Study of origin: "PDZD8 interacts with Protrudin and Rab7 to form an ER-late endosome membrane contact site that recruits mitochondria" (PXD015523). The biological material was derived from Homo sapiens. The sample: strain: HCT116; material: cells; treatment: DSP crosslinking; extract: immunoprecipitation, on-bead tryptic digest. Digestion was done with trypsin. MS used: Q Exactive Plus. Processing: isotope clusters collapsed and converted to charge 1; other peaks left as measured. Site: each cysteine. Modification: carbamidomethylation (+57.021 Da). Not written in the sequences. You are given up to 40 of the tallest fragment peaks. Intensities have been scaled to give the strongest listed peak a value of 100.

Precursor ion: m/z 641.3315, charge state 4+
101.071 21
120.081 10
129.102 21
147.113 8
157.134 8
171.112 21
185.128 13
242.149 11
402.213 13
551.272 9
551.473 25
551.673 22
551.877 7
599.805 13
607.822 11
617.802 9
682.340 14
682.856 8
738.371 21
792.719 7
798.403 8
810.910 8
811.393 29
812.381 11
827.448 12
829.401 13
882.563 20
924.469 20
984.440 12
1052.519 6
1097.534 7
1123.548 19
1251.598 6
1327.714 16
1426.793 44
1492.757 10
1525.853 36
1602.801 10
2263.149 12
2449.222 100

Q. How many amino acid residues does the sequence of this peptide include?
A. The peptide is 22 residues long.

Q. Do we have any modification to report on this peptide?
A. No reportable modification.

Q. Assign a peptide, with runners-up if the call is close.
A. IGEDSKQALQQLQAQLEDYKEK
Confidence in the match: very strong
Alternatives: n/a

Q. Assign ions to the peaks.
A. 2449.222: y21 | 101.071: immonium Q | 738.371: y12-NH3^2 | 171.112: b2 | 129.102: y1-H2O | 924.469: y7 | 1123.548: y9 | 682.340: y5 | 185.128: internal AL | 599.805: b11^2 | 829.401: b8 | 2263.149: y19 | 812.381: b8-NH3 | 242.149: internal LQ | 1602.801: y13-H2O | 1492.757: y12 | 617.802: y10-NH3^2 | 157.134: internal AL-CO | 682.856: y11^2 | 810.910: y13^2 | 147.113: y1 | 1052.519: y8

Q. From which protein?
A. Cingulin (CGN, Q9P2M7), residues 861 to 882.

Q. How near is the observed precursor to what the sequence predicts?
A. Error -0.2 ppm vs. calculated m/z 641.3316.

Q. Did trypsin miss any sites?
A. 2 left uncut: after K6 and K20.